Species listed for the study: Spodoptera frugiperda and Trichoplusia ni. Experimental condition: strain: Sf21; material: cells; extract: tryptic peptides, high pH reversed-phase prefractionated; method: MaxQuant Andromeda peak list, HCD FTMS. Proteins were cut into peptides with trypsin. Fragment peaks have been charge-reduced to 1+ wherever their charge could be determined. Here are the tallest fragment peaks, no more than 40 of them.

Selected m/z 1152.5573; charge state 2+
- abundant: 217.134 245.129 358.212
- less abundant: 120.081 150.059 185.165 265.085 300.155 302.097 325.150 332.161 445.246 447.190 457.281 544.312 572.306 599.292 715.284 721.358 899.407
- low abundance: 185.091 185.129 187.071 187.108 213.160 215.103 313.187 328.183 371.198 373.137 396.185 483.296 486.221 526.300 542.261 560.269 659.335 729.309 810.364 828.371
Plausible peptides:
1. LADADEGGVAAGLGALDSPFLVDM, probability 90%
Formula: C100H158N24O36S | Matched intensity: 54% | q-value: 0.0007 | From protein: Glutathione synthetase (LOC118277326, A0A9R0DSG3) | Protein's organism: Spodoptera frugiperda | Stretches of unproven order: L1-A2, E6-G8, A11-S18, P19-V22
Identified fragments: 120.081 imm F | 150.059 y1+ | 185.129 b2+ | 265.085 y2+ | 300.155 b3+ | 302.097 int(DAD) | 313.187 int(AAGL) | 332.161 int(SPF) | 358.212 int(PFL) | 371.198 b4+ | 373.137 int(ADAD) | 445.246 int(SPFL) | 447.190 int(DSPF) | 457.281 int(PFLV) | 486.221 b5+ | 572.306 int(PFLVD) | 721.358 y6+ | 729.309 b8+ | 810.364 b9-H2O+ | 828.371 b9+ | 899.407 b10+